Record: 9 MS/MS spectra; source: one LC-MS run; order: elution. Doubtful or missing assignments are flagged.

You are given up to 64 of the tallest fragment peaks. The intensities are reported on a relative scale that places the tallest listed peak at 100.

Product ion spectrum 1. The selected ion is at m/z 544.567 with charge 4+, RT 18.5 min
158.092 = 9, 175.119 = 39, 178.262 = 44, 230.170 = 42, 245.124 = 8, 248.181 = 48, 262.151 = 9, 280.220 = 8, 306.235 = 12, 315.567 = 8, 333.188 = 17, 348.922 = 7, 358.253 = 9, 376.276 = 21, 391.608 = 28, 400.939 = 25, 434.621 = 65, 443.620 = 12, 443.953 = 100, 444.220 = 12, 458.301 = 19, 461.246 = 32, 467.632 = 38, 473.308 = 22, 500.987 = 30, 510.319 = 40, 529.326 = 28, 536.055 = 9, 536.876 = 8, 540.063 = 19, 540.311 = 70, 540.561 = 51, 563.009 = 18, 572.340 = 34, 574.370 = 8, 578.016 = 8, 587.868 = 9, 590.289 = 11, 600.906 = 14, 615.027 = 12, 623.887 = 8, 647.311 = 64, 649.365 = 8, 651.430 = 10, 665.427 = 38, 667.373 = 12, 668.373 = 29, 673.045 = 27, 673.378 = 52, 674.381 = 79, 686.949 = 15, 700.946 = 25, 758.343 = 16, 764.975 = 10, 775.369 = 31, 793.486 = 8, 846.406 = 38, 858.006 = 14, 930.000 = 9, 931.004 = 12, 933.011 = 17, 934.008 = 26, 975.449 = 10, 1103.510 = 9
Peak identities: b5+++ at 443.95, precursor-NH3++++ at 540.31, y6 at 647.31, precursor-NH3++++ isotope at 540.56, tag ion at 230.17, b7+++ at 510.32, y1 at 175.12, b6+++ at 467.63, b5++ at 665.43, y8 at 846.41, b9+++ at 572.34, y4 at 461.25, y7 at 775.37, b8+++ at 529.33, b6++ at 700.95, b4+++ at 400.94, precursor-H2O++++ at 540.06, y3 at 333.19, y7-NH3 at 758.34, b4++ at 600.91, b9++ at 858.01, y4-NH3 at 444.22, b10+++ at 615.03, y5 at 590.29, y9 at 975.45, b7++ at 764.98, y1-NH3 at 158.09, y10 at 1103.51, y2 at 262.15, b3+++ at 358.25, y2-NH3 at 245.12, b2+++ at 315.57, b8++ at 793.49, b3++ at 536.88
Top hit: [TMT6plex]-K[TMT6plex]K[TMT6plex]QQEAQGEQASR
Assignment confidence: almost certain
Next best: none in contention
Share of listed intensity explained: 57%
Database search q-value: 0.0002
Precursor neutral mass: 2174.239 Da
Order not shown by the fragments: K1-K2

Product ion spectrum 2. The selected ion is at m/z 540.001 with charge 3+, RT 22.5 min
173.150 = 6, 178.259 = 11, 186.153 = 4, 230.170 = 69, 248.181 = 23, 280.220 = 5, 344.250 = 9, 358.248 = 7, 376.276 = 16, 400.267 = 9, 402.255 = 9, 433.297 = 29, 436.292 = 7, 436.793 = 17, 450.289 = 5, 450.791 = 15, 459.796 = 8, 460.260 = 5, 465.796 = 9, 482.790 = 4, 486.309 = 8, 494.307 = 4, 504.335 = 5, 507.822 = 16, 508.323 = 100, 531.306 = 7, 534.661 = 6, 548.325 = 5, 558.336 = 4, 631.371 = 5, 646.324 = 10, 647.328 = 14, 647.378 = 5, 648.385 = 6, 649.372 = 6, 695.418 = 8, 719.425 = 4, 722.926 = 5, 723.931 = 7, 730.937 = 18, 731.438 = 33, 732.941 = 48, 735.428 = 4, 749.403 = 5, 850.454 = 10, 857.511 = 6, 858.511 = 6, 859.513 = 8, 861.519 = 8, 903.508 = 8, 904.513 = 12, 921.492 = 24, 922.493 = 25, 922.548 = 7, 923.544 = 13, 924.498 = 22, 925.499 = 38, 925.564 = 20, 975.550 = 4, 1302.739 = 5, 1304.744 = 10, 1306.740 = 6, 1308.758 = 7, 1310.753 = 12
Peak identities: tag ion at 230.17, y1 at 376.28, y6 at 903.51, b3++ at 358.25, b5++ at 450.29, y2 at 504.34, y4 at 719.43
Top hit: [TMT6plex]-GK[TMT6plex]APSSQQK[TMT6plex]
Assignment confidence: highly likely
Next best: none in contention
Share of listed intensity explained: 13%
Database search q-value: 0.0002
Precursor neutral mass: 1616.981 Da
Order not shown by the fragments: G1-A3, P4-S5, S6-Q7

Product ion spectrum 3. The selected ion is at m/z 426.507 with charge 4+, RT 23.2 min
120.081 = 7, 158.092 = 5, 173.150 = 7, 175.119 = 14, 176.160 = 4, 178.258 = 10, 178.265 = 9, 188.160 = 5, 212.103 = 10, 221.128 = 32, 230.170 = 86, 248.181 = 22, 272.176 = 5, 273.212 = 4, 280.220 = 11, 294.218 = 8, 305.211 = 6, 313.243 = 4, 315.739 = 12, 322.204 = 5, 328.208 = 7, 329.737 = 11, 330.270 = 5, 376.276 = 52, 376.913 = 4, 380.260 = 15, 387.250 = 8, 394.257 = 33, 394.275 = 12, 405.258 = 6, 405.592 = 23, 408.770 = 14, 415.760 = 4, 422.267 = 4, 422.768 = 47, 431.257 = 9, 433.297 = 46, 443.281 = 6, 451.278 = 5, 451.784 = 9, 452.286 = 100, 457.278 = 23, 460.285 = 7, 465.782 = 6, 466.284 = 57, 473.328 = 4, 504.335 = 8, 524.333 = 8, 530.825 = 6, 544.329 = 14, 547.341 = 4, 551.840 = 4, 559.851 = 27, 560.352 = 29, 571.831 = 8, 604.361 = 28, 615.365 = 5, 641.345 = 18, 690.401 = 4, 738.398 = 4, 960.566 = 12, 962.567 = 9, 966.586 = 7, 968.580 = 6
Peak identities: tag ion at 230.17, b5++ at 466.28, y1 at 376.28, b4++ at 422.77, y2 at 433.30, b3++ at 394.26, b5-H2O++ at 457.28, y3-NH3 at 544.33, b2++ at 329.74, b7++ at 571.83, b1++ at 294.22
Top hit: [TMT6plex]-K[TMT6plex]AEGSPNQGK[TMT6plex]
Assignment confidence: almost certain
Next best: none in contention
Share of listed intensity explained: 39%
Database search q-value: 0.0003
Precursor neutral mass: 1701.999 Da
Order not shown by the fragments: P6-N7

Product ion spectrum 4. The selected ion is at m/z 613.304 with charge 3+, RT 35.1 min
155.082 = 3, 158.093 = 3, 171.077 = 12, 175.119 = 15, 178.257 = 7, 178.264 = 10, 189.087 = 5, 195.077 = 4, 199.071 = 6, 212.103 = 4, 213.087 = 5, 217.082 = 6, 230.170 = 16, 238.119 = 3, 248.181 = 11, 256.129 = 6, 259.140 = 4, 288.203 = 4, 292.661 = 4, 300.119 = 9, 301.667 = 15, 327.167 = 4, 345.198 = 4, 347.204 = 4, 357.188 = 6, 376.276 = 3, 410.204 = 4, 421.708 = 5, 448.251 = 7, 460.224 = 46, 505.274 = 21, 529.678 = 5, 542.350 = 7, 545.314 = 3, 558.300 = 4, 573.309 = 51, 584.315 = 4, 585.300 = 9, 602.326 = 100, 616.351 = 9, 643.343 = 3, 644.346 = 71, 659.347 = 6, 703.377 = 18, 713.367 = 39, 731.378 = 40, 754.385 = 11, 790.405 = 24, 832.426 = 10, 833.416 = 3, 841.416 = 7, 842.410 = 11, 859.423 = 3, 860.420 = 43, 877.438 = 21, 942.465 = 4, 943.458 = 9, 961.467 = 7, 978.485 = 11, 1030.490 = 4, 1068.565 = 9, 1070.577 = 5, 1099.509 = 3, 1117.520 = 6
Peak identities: y6 at 602.33, b4 at 644.35, b3 at 573.31, b2 at 460.22, b6 at 860.42, b5 at 731.38, b5-H2O at 713.37, y8 at 790.41, y9 at 877.44, y5 at 505.27, y7 at 703.38, tag ion at 230.17, y6++ at 301.67, y1 at 175.12, internal TS-H2O at 171.08, y10 at 978.49, b6-H2O at 842.41, a6 at 832.43, y6-NH3 at 585.30, a4 at 616.35, b7-H2O at 943.46, y4 at 448.25, b7 at 961.47, internal SE at 217.08, internal TPG at 256.13, internal SE-H2O at 199.07, b9-H2O at 1117.52, internal TS at 189.09, y3 at 347.20, b1 at 345.20, y2-NH3 at 259.14, y6-H2O++ at 292.66, b8-H2O at 1030.49, y6-H2O at 584.32, internal PGTA at 327.17, internal PG at 155.08, y9-H2O at 859.42, internal TPG-H2O at 238.12, a3 at 545.31, y1-NH3 at 158.09
Top hit: [TMT6plex]-DDLASETSSTPGTATR
Assignment confidence: almost certain
Next best: none in contention
Share of listed intensity explained: 83%
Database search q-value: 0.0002
Precursor neutral mass: 1836.890 Da
Order not shown by the fragments: A14-T15

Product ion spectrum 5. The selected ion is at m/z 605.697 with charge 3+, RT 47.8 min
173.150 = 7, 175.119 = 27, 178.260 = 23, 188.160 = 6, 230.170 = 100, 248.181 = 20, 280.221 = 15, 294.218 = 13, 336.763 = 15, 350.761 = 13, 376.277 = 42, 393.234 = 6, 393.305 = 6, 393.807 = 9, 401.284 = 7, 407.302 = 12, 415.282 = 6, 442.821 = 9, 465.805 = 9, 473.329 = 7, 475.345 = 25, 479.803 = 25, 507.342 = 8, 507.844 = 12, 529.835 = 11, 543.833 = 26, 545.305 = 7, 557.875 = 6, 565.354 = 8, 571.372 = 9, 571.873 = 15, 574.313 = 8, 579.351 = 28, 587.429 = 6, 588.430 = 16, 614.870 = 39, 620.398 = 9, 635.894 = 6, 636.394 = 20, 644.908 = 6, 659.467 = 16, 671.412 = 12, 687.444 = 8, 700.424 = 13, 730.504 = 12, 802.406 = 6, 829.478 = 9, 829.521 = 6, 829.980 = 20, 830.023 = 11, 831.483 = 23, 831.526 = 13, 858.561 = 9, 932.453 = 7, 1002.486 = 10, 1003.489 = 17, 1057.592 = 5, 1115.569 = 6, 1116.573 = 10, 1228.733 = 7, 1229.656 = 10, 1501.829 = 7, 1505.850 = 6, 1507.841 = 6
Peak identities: tag ion at 230.17, y1 at 175.12, b1++ at 294.22, b2++ at 350.76, b3++ at 407.30, y8 at 1002.49, b4++ at 442.82, b6++ at 571.37, b5++ at 507.34, y4 at 545.31, b1 at 587.43, y6 at 802.41, b7++ at 635.89, y9 at 1115.57
Top hit: [TMT6plex]-K[TMT6plex]LLAEQEQLER
Assignment confidence: highly likely
Next best: none in contention
Share of listed intensity explained: 26%
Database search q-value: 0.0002
Precursor neutral mass: 1814.069 Da
Order not shown by the fragments: Q8-E10
Apparently also in the isolation window: [TMT6plex]-EK[TMT6plex]LEQAAIVK[TMT6plex], charge 3, m/z 606.06; its peaks: y1 at 376.28, y2 at 475.35, y3 at 588.43, y4 at 659.47, y5 at 730.50, y6 at 858.56, b7 at 1228.73

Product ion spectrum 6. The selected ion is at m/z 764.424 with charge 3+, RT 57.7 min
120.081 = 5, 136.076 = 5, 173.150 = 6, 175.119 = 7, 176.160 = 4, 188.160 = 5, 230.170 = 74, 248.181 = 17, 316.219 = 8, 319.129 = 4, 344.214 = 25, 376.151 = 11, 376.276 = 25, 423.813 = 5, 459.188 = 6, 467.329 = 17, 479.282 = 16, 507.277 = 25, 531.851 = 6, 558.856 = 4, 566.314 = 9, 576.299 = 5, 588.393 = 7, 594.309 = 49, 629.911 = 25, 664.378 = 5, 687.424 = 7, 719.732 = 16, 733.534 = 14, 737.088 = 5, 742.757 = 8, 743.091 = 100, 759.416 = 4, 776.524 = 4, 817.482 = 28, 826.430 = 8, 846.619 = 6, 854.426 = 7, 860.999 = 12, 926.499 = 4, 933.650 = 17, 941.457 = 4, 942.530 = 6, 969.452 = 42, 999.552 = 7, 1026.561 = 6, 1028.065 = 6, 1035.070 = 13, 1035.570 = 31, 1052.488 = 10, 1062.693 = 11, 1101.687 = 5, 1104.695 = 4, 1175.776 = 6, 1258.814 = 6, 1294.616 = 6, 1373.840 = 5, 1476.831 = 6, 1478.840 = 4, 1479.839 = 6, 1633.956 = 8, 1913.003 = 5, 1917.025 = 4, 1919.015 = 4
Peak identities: precursor-CH4SO+++ at 743.09, tag ion at 230.17, b3 at 594.31, b6 at 969.45, b1 at 344.21, y1 at 376.28, b2 at 507.28, y4++ at 467.33, y4 at 933.65, a2 at 479.28, y2 at 733.53, internal PYD at 376.15, y5 at 1062.69, b7-CH4SO at 1052.49, a3 at 566.31, a1 at 316.22, a5 at 826.43, y10-CH4SO at 1633.96, internal ESIK[TMT6plex] at 687.42, y6++ at 588.39, b5 at 854.43, y5++ at 531.85, b9-CH4SO at 1294.62, y3 at 846.62, y7-CH4SO at 1258.81, y6 at 1175.78, y8-CH4SO at 1373.84, imm(Y) at 136.08, y3++ at 423.81, b3-H2O at 576.30, a6 at 941.46
Top hit: [TMT6plex]-NYSPYDM[Oxidation]LESIK[TMT6plex]K[TMT6plex]
Assignment confidence: almost certain
Next best: none in contention
Share of listed intensity explained: 66%
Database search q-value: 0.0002
Precursor neutral mass: 2290.250 Da
Order not shown by the fragments: P4-Y5

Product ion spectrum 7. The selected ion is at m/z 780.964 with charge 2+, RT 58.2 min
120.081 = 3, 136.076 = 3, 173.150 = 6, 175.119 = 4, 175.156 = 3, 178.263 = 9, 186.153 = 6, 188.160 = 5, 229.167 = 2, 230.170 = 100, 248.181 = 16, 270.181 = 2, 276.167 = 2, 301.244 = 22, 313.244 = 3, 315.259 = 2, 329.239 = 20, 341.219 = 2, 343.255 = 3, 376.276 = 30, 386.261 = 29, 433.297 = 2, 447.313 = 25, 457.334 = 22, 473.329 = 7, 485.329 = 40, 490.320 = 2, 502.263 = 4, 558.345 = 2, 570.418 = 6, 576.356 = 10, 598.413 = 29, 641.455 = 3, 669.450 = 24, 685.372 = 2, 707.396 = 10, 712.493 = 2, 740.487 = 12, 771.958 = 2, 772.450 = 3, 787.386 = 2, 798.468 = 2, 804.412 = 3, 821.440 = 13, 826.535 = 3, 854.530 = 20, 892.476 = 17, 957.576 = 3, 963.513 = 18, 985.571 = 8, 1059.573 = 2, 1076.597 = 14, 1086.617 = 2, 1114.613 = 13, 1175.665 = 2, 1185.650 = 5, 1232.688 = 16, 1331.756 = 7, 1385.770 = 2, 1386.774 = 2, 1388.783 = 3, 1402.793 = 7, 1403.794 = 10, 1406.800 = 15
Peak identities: tag ion at 230.17, b3 at 485.33, y1 at 376.28, b2 at 386.26, b4 at 598.41, y2 at 447.31, b5 at 669.45, a3 at 457.33, a1 at 301.24, b1 at 329.24, b7 at 854.53, y7 at 963.51, y6 at 892.48, y10 at 1232.69, y8 at 1076.60, y5 at 821.44, b9 at 1114.61, b6 at 740.49, y3 at 576.36, y4 at 707.40, b8 at 985.57, a4 at 570.42, b10 at 1185.65, precursor-NH3++ at 772.45, a7 at 826.54, a5 at 641.46, y5-NH3 at 804.41, a8 at 957.58, y9 at 1175.67, precursor-H2O++ at 771.96, a9 at 1086.62, y3-H2O at 558.35, internal GVLA at 341.22, a6 at 712.49, y8-NH3 at 1059.57, internal GVL at 270.18
Top hit: [TMT6plex]-VGVLAANMEAK[TMT6plex]
Assignment confidence: almost certain
Next best: none in contention
Share of listed intensity explained: 80%
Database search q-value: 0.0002
Precursor neutral mass: 1559.913 Da
Order not shown by the fragments: none

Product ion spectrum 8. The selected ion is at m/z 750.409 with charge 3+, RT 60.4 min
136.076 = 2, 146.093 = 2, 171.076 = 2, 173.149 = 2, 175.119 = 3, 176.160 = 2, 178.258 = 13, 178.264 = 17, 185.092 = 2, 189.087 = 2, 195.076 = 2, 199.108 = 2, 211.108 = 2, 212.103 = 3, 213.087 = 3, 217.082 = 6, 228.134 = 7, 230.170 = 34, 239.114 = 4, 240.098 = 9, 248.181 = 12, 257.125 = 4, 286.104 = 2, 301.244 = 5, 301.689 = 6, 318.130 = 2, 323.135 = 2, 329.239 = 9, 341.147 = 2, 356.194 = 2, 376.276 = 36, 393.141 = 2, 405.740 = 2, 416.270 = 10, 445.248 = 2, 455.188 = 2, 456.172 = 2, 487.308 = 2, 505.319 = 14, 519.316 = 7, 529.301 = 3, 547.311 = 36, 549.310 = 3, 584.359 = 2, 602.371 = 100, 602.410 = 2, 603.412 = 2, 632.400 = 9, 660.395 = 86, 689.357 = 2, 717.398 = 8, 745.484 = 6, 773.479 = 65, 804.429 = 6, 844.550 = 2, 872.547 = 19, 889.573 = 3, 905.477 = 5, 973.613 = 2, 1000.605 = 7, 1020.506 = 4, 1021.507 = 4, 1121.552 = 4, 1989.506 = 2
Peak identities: y3 at 602.37, b4 at 660.40, b5 at 773.48, y1 at 376.28, b3 at 547.31, tag ion at 230.17, b6 at 872.55, y2 at 505.32, b2 at 416.27, b1 at 329.24, a4 at 632.40, y4 at 717.40, internal VQ at 228.13, b7 at 1000.61, a3 at 519.32, a5 at 745.48, y5 at 804.43, y3++ at 301.69, internal TD at 217.08, y6 at 905.48, a1 at 301.24, y7 isotope at 1021.51, y7 at 1020.51, internal QQ at 257.13, y8 at 1121.55, b3-H2O at 529.30, internal DP at 213.09, internal TS-H2O at 171.08, y3-H2O at 584.36, internal DP-CO at 185.09, a6 at 844.55, y2-H2O at 487.31, internal TS at 189.09, internal VQQ at 356.19, internal TDT at 318.13, internal SMLI at 445.25
Top hit: [TMT6plex]-VSMLIVQQTDTSDPEK[TMT6plex]
Assignment confidence: almost certain
Next best: none in contention
Share of listed intensity explained: 83%
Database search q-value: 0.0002
Precursor neutral mass: 2248.205 Da
Order not shown by the fragments: none

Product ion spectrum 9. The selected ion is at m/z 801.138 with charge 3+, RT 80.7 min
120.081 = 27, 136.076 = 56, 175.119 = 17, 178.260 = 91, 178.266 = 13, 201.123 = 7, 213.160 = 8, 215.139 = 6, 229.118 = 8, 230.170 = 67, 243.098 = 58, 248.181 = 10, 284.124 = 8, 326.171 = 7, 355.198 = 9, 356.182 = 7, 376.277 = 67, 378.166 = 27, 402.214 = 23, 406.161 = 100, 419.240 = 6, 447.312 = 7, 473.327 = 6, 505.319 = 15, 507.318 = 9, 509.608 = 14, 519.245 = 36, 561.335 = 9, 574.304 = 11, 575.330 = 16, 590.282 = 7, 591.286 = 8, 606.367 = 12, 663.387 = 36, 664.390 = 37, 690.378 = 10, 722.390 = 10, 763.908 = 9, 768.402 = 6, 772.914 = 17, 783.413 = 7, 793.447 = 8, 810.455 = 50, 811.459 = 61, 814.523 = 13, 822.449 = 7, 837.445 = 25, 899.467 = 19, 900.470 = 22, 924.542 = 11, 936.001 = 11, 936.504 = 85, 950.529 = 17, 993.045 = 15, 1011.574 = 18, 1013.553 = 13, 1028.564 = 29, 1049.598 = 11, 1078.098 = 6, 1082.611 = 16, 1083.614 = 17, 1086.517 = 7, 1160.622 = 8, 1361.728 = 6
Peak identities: y1 at 376.28, tag ion at 230.17, y18-NH3++ at 1028.56, b6 at 814.52, y2 at 447.31
Top hit: [TMT6plex]-VLTVTAVGENLVSALEEAK[TMT6plex]
Assignment confidence: about even
Next best: none in contention
Precursor neutral mass: 2400.392 Da

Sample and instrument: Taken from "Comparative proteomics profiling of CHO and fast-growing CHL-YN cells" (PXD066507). Sample organism: Cricetulus griseus. Experimental condition: tmt channels: CHO-K1-IgG cells, CHL-YN-IgG cells, lung tissue (triplicates); fraction: 12. Proteins were digested with trypsin. Spectra were recorded on Orbitrap Fusion Lumos using HCD fragmentation.